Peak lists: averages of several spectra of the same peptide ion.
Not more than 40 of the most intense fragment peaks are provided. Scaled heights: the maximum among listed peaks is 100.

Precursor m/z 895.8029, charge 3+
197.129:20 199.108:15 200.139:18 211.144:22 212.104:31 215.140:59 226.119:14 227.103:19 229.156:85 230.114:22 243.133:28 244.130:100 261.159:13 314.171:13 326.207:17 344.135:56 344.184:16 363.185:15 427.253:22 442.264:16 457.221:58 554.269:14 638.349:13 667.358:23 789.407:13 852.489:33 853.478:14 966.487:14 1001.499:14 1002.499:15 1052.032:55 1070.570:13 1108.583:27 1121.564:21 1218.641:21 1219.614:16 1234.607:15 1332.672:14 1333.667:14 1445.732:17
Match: LENLITAEEQVLSNLEVSRDGVEK (prob. 40%) / LENLITAEEQVLSN(+0.98)LEVSRNGVEK (prob. 30%) / LENLITAEEQVLSNLEVSRN(+0.98)GVEK (prob. 20%)
Identified fragments (first sequence): a2 (215.140); b2 (243.133); internal NLIT (442.264); b6-NH3 (667.358); y18^2 (1001.499); y19^2 (1052.032); y20^2 (1108.583); y12 (1332.672); y12 iso1 (1333.667); y13 (1445.732)

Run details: The analysed material came from Escherichia coli. Fragmented using HCD.